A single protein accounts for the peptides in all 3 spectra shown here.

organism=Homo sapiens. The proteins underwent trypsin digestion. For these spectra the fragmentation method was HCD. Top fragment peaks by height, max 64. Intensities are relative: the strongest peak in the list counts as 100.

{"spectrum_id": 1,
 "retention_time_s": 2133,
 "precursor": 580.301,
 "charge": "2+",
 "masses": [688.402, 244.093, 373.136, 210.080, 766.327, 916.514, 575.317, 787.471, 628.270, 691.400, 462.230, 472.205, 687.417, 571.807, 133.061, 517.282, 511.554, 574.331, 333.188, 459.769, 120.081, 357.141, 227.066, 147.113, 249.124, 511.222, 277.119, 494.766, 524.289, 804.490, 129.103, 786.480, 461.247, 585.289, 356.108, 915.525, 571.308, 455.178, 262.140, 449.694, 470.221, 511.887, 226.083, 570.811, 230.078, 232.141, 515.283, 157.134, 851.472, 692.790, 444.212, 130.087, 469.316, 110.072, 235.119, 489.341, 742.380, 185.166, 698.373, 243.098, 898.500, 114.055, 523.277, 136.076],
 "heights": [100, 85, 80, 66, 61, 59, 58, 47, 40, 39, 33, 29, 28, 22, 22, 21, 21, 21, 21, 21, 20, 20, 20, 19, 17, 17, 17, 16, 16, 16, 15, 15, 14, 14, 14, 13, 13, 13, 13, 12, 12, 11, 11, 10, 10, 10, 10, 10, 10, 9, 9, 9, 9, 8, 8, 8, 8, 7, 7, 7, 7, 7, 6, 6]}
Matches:
* DQEVLLQ(+0.98)TGR [99%]
Peak identities: 226.083: b2-H2O, 227.066: b2-NH3, 232.141: y2, 244.093: b2, 333.188: y3, 356.108: b3-NH3, 373.136: b3, 444.212: a4, 455.178: b4-NH3, 462.230: y4, 472.205: b4, 575.317: y5, 585.289: b5, 688.402: y6, 698.373: b6, 787.471: y7, 898.500: y8-H2O, 916.514: y8

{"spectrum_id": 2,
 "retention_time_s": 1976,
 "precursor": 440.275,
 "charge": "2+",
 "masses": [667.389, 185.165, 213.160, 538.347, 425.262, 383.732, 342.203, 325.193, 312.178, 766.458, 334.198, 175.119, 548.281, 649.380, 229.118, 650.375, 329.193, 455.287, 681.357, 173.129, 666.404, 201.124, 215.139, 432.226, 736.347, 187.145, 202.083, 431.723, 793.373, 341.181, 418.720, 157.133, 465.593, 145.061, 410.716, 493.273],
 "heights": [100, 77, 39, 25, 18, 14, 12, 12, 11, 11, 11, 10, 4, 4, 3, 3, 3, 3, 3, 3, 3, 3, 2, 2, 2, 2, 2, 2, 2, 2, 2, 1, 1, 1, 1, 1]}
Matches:
* LVQ(+0.98)ILHR [99%]
Peak identities: 175.119: y1, 185.165: a2, 201.124: int. VQ(+0.98)-CO, 213.160: b2, 229.118: int. VQ(+0.98), 312.178: y2, 334.198: y5++, 342.203: b3, 383.732: y6++, 425.262: y3, 455.287: b4, 538.347: y4, 667.389: y5, 766.458: y6

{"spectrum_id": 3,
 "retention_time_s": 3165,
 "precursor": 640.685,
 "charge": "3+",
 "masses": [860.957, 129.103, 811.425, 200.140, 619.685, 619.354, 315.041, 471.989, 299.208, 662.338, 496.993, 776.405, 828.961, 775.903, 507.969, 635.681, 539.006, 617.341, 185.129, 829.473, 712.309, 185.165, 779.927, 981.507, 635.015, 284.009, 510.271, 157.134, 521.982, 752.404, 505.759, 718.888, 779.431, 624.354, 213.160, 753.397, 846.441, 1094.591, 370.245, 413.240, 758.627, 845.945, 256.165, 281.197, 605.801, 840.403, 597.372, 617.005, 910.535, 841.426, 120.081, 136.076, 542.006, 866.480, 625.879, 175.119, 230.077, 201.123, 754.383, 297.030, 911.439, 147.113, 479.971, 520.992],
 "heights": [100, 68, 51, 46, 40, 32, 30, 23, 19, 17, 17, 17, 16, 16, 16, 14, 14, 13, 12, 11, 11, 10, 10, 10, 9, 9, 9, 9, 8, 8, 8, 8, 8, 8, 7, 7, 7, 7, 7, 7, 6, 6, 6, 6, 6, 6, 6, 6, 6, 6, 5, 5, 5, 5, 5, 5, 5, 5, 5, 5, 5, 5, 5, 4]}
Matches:
* AKVANIIAEVAKNEFM(+15.99)R [99%]
Peak identities: 120.081: imm. F, 175.119: y1, 200.140: b2, 281.197: b3-H2O, 299.208: b3, 370.245: b4, 413.240: int. IAEV, 505.759: y8++, 597.372: b6, 605.801: y10++, 617.005: y16+++, 619.354: precursor-CH4SO+++, 619.685: precursor-CH4SO+++ isotope, 635.015: precursor-NH3+++, 662.338: y11++, 712.309: y5, 718.888: y12++, 775.903: y13++, 776.405: y6-CH4SO, 811.425: y14++, 828.961: y15-CH4SO++, 840.403: y6, 860.957: y15++, 910.535: b9, 911.439: y7

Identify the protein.
Rap1 GTPase-GDP dissociation stimulator 1 (RAP1GDS1, P52306).

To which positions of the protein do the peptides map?
AKVANIIAEVAKNEFMR (66-82), DQEVLLQTGR (102-111), LVQILHR (534-540).

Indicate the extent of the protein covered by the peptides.
34 of 607 residues, which is 6%.